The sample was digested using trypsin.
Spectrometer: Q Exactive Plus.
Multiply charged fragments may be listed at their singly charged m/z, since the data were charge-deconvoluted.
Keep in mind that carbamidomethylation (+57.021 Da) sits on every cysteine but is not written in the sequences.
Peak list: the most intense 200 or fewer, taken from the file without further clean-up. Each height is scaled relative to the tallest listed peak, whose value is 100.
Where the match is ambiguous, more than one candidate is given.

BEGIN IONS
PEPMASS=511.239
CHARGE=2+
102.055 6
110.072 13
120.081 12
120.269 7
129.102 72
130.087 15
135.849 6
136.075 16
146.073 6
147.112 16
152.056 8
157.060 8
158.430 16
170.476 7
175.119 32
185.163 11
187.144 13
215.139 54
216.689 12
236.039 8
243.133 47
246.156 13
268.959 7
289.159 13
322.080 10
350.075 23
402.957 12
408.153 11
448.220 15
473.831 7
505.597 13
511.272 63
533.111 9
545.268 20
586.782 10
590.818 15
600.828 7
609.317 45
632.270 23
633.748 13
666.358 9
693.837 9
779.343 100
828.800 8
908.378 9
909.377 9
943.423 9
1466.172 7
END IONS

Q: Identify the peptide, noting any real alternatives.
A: LEFNNDNR
Confidence: 99%
Other contenders: n/a

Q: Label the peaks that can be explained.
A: y(6) (779.343) | a(2) (215.139) | b(2) (243.133) | y(1) (175.119) | y(5) (632.270) | y(2) (289.159) | imm(F) (120.081) | y(7) 13C (909.377) | y(7) (908.378) | imm(E) (102.055)

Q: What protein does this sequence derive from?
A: Pyruvate kinase I (pykF, P0AD62), residues 343 to 350.